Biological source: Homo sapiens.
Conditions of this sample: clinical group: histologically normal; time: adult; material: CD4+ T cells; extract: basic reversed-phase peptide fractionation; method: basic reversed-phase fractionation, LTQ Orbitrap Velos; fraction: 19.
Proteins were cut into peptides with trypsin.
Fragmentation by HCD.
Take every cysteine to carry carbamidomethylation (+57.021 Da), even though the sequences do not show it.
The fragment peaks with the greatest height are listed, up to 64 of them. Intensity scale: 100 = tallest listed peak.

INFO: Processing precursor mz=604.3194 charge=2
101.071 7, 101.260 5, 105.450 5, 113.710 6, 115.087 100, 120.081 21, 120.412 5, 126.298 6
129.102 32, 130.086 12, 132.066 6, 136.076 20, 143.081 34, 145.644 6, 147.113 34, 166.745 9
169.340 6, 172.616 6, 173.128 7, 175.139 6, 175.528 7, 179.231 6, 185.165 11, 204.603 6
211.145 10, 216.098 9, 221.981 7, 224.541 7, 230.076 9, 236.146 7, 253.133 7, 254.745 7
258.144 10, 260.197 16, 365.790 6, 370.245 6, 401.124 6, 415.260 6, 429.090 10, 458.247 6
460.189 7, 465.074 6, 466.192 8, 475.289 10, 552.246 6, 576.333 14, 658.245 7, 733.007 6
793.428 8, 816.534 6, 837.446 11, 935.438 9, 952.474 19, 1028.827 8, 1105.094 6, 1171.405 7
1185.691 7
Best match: (carb)-VIDNFTSQLK
Estimated confidence: 99%
Mods: carbamylation on the N-terminus; Matched intensity: 54%; Bond coverage: 7 of 9; Protein's organism: Homo sapiens; Neutral mass: 1206.624 Da; Stretches of unproven order: N4-F5, S7-Q8
Labelled peaks:
101.071 7 (Q immonium), 101.260 5 (n/a), 105.450 5 (n/a), 113.710 6 (n/a), 115.087 100 (a1), 120.081 21 (F immonium), 120.412 5 (n/a), 126.298 6 (n/a)
129.102 32 (y1-H2O), 130.086 12 (y1-NH3), 132.066 6 (n/a), 136.076 20 (n/a), 143.081 34 (b1), 145.644 6 (n/a), 147.113 34 (y1), 166.745 9 (n/a)
169.340 6 (n/a), 172.616 6 (n/a), 173.128 7 (n/a), 175.139 6 (n/a), 175.528 7 (n/a), 179.231 6 (n/a), 185.165 11 (n/a), 204.603 6 (n/a)
211.145 10 (n/a), 216.098 9 (internal SQ), 221.981 7 (n/a), 224.541 7 (n/a), 230.076 9 (internal DN), 236.146 7 (n/a), 253.133 7 (n/a), 254.745 7 (n/a)
258.144 10 (n/a), 260.197 16 (y2), 365.790 6 (n/a), 370.245 6 (y3-H2O), 401.124 6 (n/a), 415.260 6 (n/a), 429.090 10 (n/a), 458.247 6 (n/a)
460.189 7 (n/a), 465.074 6 (n/a), 466.192 8 (n/a), 475.289 10 (y4), 552.246 6 (n/a), 576.333 14 (y5), 658.245 7 (n/a), 733.007 6 (n/a)
793.428 8 (n/a), 816.534 6 (n/a), 837.446 11 (y7), 935.438 9 (y8-NH3), 952.474 19 (y8), 1028.827 8 (n/a), 1105.094 6 (n/a), 1171.405 7 (n/a)
1185.691 7 (n/a)